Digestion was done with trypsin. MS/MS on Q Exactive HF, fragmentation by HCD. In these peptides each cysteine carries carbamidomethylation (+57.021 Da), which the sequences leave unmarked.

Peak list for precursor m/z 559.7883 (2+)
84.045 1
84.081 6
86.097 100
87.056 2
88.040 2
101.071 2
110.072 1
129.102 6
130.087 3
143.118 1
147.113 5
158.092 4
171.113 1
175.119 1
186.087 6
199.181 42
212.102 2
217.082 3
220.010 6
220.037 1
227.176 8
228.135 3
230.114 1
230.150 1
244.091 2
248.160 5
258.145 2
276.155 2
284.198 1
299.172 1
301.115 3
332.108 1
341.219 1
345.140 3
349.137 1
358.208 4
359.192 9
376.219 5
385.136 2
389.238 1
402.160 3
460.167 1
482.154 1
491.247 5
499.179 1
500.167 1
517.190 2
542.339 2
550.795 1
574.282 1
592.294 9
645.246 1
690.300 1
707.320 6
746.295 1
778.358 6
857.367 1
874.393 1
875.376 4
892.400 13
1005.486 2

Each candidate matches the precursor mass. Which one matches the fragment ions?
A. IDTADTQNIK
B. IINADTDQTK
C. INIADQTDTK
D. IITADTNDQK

Candidate B. b and y ions matched to peaks: 2 for A, 11 for B, 8 for C and 4 for D.

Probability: 99%
Annotated peaks: y1 147.113, y2 248.160, y3 376.219, y4 491.247, y5 592.294, y6 707.320, y7 778.358, y8 892.400, y9 1005.486, b2 227.176, b3 341.219, y1-H2O 129.102, y1-NH3 130.087, y2-H2O 230.150, y3-H2O 358.208, y3-NH3 359.192, y5-H2O 574.282, y6-NH3 690.300, y8-H2O 874.393, y8-NH3 875.376, a2 199.181, internal NA-CO 158.092, internal NA 186.087, internal QT-H2O 212.102, internal DT 217.082, internal IN 228.135, internal QT 230.114, internal DQ 244.091, internal INA 299.172, internal NAD 301.115, internal DTD 332.108, internal TDQ 345.140, internal NADT 402.160, internal DTDQ 460.167, immonium Q-NH3 84.045, immonium K-NH3 84.081, immonium L/I 86.097, immonium N 87.056, immonium D 88.040, immonium Q 101.071